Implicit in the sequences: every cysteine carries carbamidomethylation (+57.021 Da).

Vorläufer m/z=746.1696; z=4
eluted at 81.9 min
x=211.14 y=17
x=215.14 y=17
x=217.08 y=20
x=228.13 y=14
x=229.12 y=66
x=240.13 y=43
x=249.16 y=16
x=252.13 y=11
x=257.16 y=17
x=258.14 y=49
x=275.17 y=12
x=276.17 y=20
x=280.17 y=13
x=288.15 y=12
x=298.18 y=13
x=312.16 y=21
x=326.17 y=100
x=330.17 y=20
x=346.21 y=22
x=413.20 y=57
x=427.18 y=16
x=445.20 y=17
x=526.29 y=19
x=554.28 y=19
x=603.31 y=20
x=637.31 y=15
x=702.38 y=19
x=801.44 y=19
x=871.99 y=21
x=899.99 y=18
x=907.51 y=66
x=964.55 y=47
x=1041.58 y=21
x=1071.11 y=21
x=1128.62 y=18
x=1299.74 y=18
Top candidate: TVSPLDIDTIIASVEKTGRAIVVQEAQK
Certainty: 0.90
Bonds covered: 11 of 27 | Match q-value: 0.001 | Organism: Bacillus subtilis | Residues whose order the peaks leave open: T1-S3, P4-I7, T9-I11, S13-K16, T17-I21, Q24-E25, Q27-K28
Ion assignments: 257.16 (y_2-H2O), 258.14 (y_2-NH3), 275.17 (y_2), 288.15 (b_3), 298.18 (int. SPL), 312.16 (int. IDT-H2O), 326.17 (int. PLD), 330.17 (int. IDT), 346.21 (y_3), 413.20 (int. SPLD), 554.28 (int. PLDID), 603.31 (y_5), 702.38 (y_6), 801.44 (y_7), 871.99 (y_16++), 907.51 (y_17++), 1071.11 (y_20++), 1128.62 (y_21++), 1299.74 (y_12)

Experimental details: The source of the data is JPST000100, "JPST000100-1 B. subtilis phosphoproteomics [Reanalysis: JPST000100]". The specimen is from Bacillus subtilis. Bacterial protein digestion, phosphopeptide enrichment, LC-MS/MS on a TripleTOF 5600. Sample details: extract: phosphopeptide enrichment. Enzyme used for proteolysis: trypsin. Run on TripleTOF 5600.